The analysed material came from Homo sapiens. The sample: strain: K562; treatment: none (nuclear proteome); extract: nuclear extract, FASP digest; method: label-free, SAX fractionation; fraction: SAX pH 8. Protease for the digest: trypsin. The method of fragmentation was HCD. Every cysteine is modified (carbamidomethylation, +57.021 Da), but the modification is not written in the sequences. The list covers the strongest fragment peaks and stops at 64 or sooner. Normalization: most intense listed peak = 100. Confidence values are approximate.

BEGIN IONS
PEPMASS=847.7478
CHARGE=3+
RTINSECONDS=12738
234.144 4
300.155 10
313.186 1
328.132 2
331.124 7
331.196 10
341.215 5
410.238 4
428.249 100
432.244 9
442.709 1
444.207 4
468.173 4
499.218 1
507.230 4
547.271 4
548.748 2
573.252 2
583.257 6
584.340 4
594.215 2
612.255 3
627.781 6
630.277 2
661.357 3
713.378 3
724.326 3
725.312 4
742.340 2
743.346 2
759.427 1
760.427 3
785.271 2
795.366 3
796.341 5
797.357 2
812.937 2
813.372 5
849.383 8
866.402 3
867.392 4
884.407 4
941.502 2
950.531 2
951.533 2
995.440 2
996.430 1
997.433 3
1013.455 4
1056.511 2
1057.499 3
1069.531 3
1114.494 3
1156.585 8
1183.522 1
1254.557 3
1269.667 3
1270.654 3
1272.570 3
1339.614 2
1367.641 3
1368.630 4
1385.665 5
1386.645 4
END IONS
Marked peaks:
234.14  y2
331.20  y3
428.25  y4
584.34  y6
713.38  y7
941.50  y9
1069.53  y10
1156.59  y11
1269.67  y12
742.34  b8
813.37  b9
884.41  b10
1013.46  b11
1114.49  b12
1272.57  b14
1385.67  b15
313.19  y3-18
410.24  y4-18
468.17  b5-17
724.33  b8-18
725.31  b8-17
795.37  b9-18
796.34  b9-17
866.40  b10-18
867.39  b10-17
995.44  b11-18
996.43  b11-17
1183.52  b13-18
1254.56  b14-18
1367.64  b15-18
1368.63  b15-17
300.16  int. LEG
331.12  int. SQD
444.21  int. ISQD
Suggested sequence: QPSGDSGLAAETSAISQDLEGVPPSK [0.99]
Chemical formula: C106H173N29O43; Explained intensity: 72%; Neutral mass: 2540.222 Da; Order taken from the database: Q1-L8, S13-A14, D18-L19, G21-V22, S25-K26